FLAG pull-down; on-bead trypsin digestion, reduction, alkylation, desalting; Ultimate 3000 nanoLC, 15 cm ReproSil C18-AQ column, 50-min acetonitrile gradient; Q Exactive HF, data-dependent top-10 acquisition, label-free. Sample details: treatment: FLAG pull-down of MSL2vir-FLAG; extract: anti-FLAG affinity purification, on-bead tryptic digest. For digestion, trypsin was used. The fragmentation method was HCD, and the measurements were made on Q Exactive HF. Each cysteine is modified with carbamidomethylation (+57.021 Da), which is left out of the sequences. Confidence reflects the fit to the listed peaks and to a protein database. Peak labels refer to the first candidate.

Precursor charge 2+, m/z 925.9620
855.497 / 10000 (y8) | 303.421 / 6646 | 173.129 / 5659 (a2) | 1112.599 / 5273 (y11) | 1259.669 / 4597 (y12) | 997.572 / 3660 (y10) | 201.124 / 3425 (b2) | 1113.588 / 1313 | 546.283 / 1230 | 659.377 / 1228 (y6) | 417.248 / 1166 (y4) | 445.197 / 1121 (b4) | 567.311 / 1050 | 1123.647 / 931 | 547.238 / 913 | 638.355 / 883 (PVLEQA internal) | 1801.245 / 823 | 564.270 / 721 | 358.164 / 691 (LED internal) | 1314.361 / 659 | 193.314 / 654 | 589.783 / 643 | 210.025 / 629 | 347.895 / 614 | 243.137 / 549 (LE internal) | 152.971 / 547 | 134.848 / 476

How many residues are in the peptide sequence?
17 amino acid residues.

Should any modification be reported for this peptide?
No modifications to list.

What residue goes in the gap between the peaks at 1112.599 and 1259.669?
The spacing of 147.070 matches phenylalanine (F), whose residue mass is 147.068.

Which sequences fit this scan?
{"SLEDFFDAAPVLEQAAK": "confident, 99%"}

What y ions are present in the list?
y4, y6, y8, y10, y11 and y12.